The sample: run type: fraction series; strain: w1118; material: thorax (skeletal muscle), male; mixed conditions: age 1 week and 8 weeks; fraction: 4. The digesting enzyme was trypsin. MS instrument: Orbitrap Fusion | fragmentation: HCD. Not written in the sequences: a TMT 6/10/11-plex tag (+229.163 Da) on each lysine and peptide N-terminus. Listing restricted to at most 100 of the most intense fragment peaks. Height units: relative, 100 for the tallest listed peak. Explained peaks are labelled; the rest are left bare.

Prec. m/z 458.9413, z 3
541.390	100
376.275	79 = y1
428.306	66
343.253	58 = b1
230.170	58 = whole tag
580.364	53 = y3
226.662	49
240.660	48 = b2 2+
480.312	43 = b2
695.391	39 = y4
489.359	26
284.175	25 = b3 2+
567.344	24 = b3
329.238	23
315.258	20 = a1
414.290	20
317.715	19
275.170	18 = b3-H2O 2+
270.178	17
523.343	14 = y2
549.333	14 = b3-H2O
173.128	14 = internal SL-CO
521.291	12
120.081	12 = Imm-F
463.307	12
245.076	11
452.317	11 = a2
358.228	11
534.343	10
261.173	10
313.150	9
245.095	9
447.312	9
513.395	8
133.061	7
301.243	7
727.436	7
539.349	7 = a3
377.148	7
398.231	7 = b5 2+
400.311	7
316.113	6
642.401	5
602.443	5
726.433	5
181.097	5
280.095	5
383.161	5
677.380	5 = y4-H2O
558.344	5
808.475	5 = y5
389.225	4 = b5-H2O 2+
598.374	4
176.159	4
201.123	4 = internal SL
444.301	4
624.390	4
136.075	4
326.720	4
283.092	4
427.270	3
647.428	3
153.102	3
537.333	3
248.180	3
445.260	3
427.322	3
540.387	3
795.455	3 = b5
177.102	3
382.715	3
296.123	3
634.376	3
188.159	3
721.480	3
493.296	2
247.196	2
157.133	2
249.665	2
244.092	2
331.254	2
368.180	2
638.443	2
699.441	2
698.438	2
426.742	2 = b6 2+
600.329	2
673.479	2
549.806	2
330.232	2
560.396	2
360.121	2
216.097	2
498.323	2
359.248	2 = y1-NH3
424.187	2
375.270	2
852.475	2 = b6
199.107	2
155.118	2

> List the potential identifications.
1. LHSLDGFK (0.99)

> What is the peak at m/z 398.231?
m/z 398.231, ion b5 2+, the first 5 residues (LHSLD), charge 2+.